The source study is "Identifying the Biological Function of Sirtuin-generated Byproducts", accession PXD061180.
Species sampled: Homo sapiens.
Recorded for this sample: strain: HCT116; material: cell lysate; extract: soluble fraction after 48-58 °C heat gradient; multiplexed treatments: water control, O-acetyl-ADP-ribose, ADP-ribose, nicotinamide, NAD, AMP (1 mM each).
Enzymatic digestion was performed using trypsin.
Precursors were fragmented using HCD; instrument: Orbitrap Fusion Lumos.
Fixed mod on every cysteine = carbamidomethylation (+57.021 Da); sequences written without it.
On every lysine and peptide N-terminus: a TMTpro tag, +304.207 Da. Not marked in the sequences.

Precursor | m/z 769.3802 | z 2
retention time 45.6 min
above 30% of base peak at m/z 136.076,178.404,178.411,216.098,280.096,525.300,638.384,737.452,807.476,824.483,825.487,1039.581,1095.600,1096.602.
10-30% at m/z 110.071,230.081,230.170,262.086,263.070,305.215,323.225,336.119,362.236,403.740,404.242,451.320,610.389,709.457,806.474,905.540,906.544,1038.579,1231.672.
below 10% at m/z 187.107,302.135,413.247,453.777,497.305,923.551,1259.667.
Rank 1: GYLVSVDGYM(ox)N, 0.99
Modifications: oxidation on M10; Chemical formula: C62[13C]7H105N13[15N]2O22S; Calculated monoisotopic mass: 1536.7455 Da; Precursor mass error: +0.2 ppm; Cleavages seen: 9 of 10; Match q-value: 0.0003; Source protein: Small nuclear ribonucleoprotein F (SNRPF, P62306); Protein's organism: Homo sapiens; Precursor neutral mass: 1536.746 Da
Assigned peaks:
136.076 imm Y
187.107 internal-VS
216.098 y2-CH4SO
262.086 y2-H2O
263.070 y2-NH3
280.096 y2
302.135 internal-SVD
305.215 tag ion
336.119 internal-DGY
362.236 b1
497.305 a2
525.300 b2
610.389 a3
638.384 b3
709.457 a4
737.452 b4
806.474 b5-H2O
824.483 b5
905.540 b6-H2O
906.544 b6-H2O isotope
923.551 b6
1038.579 b7
1095.600 b8